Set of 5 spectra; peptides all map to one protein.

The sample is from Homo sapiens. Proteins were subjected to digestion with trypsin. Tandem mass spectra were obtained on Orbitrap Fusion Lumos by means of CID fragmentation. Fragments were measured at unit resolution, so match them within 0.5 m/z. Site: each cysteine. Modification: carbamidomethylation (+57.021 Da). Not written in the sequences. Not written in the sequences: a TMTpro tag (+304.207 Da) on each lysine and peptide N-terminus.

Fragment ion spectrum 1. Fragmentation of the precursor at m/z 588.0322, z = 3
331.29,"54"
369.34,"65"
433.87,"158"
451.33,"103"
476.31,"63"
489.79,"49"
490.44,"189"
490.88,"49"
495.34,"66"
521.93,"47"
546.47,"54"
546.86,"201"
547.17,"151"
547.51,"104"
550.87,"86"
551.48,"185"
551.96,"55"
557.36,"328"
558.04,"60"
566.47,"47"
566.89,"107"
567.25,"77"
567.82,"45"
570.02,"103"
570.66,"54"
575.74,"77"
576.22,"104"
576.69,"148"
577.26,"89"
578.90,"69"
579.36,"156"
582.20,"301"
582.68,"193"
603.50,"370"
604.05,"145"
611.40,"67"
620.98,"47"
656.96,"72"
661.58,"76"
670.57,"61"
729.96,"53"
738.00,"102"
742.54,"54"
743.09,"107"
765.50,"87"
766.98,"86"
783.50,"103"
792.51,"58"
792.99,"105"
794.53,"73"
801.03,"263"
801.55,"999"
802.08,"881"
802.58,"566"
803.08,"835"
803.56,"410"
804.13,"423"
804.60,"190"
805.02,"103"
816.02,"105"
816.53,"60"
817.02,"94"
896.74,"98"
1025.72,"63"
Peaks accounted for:
557.36  y5
783.50  y7 +LL
1025.72  y9 +EL
369.34  b1++ +K
433.87  b2++ +E
490.44  b3++ +L
546.86  b4++ +L
603.50  b5++ +L
794.53  b9++
582.20  precursor-H2O+++
Hits: {"KELLLPGNNR": 0.98}

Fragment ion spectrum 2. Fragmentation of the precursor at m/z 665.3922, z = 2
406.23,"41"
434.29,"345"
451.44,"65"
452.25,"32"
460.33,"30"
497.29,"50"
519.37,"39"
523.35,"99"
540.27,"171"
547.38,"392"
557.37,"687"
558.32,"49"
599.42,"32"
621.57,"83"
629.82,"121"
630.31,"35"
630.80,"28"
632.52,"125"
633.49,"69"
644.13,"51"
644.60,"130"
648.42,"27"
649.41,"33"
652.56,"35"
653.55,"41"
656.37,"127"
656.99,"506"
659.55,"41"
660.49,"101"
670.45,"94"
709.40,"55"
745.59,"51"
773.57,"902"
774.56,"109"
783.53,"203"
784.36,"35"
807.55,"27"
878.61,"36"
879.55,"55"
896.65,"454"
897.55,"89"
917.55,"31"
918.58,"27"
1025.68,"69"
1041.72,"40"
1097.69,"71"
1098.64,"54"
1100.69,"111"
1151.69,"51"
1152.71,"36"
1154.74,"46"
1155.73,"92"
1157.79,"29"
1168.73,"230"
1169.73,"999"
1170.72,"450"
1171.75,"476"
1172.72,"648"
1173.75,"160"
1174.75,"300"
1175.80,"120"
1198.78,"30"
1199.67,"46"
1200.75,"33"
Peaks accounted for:
460.33  y4
557.37  y5 +P
670.45  y6 +L
783.53  y7 +L
896.65  y8 +L
434.29  b1 +E
547.38  b2 +L
660.49  b3 +L
773.57  b4 +L
1041.72  b7 +PGN
1155.73  b8 +N
540.27  y5-NH3
878.61  y8-H2O
879.55  y8-NH3
406.23  a1
519.37  a2
632.52  a3
745.59  a4
656.37  precursor-H2O++
558.32  y5 isotope
774.56  b4 isotope
784.36  y7 isotope
897.55  y8 isotope
Hits: {"ELLLPGNNR": 0.99}

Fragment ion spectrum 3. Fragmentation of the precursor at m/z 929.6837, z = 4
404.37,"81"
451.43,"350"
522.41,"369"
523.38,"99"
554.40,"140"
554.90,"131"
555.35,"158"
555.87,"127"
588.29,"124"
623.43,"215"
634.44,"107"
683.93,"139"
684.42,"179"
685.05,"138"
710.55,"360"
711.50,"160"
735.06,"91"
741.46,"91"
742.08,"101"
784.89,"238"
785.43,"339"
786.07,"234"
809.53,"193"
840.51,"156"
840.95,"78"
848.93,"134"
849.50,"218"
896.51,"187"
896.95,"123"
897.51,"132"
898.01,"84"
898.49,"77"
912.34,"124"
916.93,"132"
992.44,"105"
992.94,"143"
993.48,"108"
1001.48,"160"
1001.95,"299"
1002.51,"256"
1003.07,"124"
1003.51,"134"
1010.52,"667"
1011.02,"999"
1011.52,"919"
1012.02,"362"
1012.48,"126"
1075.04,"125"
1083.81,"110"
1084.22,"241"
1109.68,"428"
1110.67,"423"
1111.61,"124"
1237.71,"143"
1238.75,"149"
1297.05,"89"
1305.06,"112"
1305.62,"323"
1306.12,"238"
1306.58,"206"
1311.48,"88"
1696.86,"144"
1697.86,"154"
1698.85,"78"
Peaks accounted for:
451.43  y1 +K
522.41  y2 +A
623.43  y3 +T
710.55  y4 +S
554.40  y8++
634.44  y9++ +C
735.06  y11++ +SN
404.37  b1 +V
809.53  b4 +YEL
1109.68  b7 +SNV
1237.71  b8 +Q
1696.86  b12
1305.06  b19++
896.51  b5 or y13++
993.48  b6-NH3 or y7-NH3
523.38  y2 isotope
711.50  y4 isotope
1697.86  b12 isotope
Hits: {"VYELSNVQEDSQPMCYSNCPDGQSTAK": 0.99}

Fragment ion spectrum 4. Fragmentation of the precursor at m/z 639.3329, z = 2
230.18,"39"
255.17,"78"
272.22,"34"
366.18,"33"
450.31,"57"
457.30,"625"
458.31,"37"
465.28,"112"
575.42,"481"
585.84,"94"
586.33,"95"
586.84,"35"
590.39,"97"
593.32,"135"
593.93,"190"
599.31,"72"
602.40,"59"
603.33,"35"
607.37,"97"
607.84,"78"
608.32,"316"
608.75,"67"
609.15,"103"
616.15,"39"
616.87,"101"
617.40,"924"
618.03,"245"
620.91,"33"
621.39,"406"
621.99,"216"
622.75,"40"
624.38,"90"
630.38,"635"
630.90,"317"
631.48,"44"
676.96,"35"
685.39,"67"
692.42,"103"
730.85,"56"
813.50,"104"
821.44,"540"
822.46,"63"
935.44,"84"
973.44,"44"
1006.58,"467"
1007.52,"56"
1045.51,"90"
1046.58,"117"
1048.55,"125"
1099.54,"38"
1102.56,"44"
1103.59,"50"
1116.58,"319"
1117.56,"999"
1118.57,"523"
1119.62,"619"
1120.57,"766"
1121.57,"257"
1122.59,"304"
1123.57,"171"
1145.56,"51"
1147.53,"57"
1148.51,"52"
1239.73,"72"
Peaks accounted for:
272.22  y2 +PR
457.30  y5 +GGA
586.33  y6 +E
685.39  y7 +V
813.50  y8 +Q
465.28  b1 +C
593.32  b2 +Q
692.42  b3 +V
821.44  b4 +E
935.44  b6 +GG
1006.58  b7 +A
1103.59  b8 +P
255.17  y2-NH3
575.42  b2-H2O
630.38  precursor-H2O++
458.31  y5 isotope
822.46  b4 isotope
1007.52  b7 isotope
Hits: {"CQVEGGAPR": 0.99}

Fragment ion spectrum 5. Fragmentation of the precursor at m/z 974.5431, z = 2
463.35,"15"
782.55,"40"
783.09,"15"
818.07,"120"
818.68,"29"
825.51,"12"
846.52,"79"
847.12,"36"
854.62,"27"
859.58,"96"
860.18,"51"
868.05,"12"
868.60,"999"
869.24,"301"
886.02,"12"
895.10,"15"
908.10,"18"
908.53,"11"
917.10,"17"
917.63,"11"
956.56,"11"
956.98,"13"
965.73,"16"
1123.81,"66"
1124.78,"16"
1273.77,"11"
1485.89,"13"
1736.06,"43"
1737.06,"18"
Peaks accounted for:
463.35  b2 +GT
1123.81  b5 +PMK
782.55  b9++
818.07  b10++ +A
1736.06  b11 +T
868.60  b11++
859.58  b11-H2O++
1124.78  b5 isotope
1737.06  b11 isotope
Hits: {"GTPMKPNTQATPP": 0.99}

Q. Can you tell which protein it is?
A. Intercellular adhesion molecule 1 (ICAM1, P05362).

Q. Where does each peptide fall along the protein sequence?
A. KELLLPGNNR (67-76), ELLLPGNNR (68-76), VYELSNVQEDSQPMCYSNCPDGQSTAK (78-104), CQVEGGAPR (135-143), GTPMKPNTQATPP (520-532).

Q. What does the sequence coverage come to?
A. In residues: 59 of 532, or 11%.